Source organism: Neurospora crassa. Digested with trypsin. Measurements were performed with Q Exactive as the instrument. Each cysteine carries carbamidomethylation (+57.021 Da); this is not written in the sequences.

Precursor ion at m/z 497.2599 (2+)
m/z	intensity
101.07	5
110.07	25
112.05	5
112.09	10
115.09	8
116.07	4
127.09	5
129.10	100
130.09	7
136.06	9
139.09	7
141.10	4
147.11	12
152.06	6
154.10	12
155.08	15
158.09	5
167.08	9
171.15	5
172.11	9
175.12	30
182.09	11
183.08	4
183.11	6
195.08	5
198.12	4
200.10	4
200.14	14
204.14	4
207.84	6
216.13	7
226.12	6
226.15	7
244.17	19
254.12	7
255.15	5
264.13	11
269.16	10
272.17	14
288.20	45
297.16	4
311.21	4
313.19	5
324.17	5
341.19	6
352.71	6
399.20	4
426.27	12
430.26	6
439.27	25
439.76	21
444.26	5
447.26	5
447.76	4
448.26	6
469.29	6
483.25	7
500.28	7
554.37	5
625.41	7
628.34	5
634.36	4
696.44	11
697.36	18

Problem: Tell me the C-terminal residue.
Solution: Lysine, i.e. K.

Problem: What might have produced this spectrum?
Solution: QAAAKLS[Phospho]PK (prob. 99%)

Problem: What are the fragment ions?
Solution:
- 101.07: a_1
- 129.10: y_1-H2O
- 130.09: y_1-NH3
- 147.11: y_1
- 172.11: a_2
- 182.09: b_2-H2O
- 183.08: b_2-NH3
- 200.10: b_2
- 226.15: y_2-H2O
- 244.17: y_2
- 254.12: b_3-NH3
- 313.19: y_3-H3PO4
- 324.17: b_4-H2O
- 426.27: y_4-H3PO4
- 448.26: prec-H3PO4 2+
- 554.37: y_5-H3PO4
- 625.41: y_6-H3PO4
- 696.44: y_7-H3PO4

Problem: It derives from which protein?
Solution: GATA-type transcription factor sre (sre, Q1K8E7), residues 170 to 178.

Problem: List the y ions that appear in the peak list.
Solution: y1 and y2.

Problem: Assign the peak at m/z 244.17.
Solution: That peak, m/z 244.17, is y_2: the last 2 residues (PK), charge 1+.

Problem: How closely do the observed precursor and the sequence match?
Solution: The calculated m/z comes out at 497.2601, for an error of -0.4 ppm.